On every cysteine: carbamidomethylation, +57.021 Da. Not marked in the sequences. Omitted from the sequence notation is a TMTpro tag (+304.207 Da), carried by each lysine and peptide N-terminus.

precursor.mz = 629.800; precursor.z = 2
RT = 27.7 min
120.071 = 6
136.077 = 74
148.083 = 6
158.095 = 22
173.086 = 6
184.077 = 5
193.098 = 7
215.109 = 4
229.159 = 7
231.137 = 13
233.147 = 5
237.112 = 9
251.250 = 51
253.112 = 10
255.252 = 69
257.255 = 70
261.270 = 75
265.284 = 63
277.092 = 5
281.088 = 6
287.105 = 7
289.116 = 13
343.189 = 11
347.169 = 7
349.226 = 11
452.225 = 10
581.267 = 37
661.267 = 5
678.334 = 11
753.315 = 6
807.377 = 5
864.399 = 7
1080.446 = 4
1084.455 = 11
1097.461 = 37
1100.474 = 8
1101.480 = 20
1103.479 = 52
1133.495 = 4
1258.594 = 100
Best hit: SNGDEGYGR (prob. 0.99)
Theoretical neutral mass: 1257.5910 Da; Share of listed intensity explained: 29%; Backbone bonds with an ion: 4 of 8; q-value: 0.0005; Order not shown by the fragments: S1-N2, G3-D4, Y7-R9
Fragment matches:
120.071 = 6 ?
136.077 = 74 imm(Y)
148.083 = 6 ?
158.095 = 22 ?
173.086 = 6 ?
184.077 = 5 ?
193.098 = 7 ?
215.109 = 4 ?
229.159 = 7 ?
231.137 = 13 ?
233.147 = 5 ?
237.112 = 9 ?
251.250 = 51 ?
253.112 = 10 ?
255.252 = 69 ?
257.255 = 70 ?
261.270 = 75 ?
265.284 = 63 ?
277.092 = 5 ?
281.088 = 6 ?
287.105 = 7 ?
289.116 = 13 ?
343.189 = 11 ?
347.169 = 7 ?
349.226 = 11 ?
452.225 = 10 y4
581.267 = 37 y5
661.267 = 5 ?
678.334 = 11 b4
753.315 = 6 y7
807.377 = 5 b5
864.399 = 7 b6
1080.446 = 4 ?
1084.455 = 11 ?
1097.461 = 37 ?
1100.474 = 8 ?
1101.480 = 20 ?
1103.479 = 52 ?
1133.495 = 4 ?
1258.594 = 100 parent

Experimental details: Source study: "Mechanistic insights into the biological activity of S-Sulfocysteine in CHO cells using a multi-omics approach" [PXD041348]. The sample analysed here came from Cricetulus griseus. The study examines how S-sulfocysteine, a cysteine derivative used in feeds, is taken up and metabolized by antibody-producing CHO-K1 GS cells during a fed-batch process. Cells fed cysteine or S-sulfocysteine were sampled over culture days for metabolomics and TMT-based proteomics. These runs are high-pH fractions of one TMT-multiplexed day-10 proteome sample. Conditions of this sample: run type: fraction series; strain: CHO-K1 GS; material: cells; extract: tryptic peptides, high pH reversed-phase fraction; fraction: fraction 1. Peptides were generated by digestion with trypsin. Tandem mass spectra were obtained on timsTOF Pro.